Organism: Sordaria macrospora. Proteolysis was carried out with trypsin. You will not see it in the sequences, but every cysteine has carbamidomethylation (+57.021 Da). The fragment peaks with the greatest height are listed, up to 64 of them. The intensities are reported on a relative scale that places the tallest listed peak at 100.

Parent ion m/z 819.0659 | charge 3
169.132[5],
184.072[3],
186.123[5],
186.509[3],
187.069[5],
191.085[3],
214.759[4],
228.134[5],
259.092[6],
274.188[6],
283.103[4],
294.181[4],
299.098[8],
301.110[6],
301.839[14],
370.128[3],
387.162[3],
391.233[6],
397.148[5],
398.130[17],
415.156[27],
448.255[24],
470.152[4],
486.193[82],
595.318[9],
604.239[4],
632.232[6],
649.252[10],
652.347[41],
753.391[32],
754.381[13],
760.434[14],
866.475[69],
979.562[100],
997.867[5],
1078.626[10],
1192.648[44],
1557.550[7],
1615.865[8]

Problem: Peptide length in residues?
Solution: A total of 23 residues.

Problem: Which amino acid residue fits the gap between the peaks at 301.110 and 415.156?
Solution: gap=114.046; residue=asparagine (N); residue mass=114.043

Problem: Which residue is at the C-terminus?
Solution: K = lysine.

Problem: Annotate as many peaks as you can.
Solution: y2 +FK at 294.181, y3 +P at 391.233, y4 +G at 448.255, y5 +F at 595.318, y6 +G at 652.347, y7 +T at 753.391, y8 +I at 866.475, y9 +L at 979.562, y10 +V at 1078.626, b2 +[Acetyl]-GS at 187.069, b3 +N at 301.110, b4 +N at 415.156, b5 +A at 486.193, b6 +Y at 649.252, b3-H2O at 283.103, b4-H2O at 397.148, b4-NH3 at 398.130, b6-NH3 at 632.232, a4 at 387.162, IN internal at 228.134, EE internal at 259.092

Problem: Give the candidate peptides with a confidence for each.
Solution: [Acetyl]-GSNNAYGGEEEINVLITGFGPFK
Confidence: 99%

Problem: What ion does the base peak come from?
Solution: That's y9 at m/z 979.562, in other words the last 9 residues (LITGFGPFK), charge 1+.

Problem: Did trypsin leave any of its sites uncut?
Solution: It has none.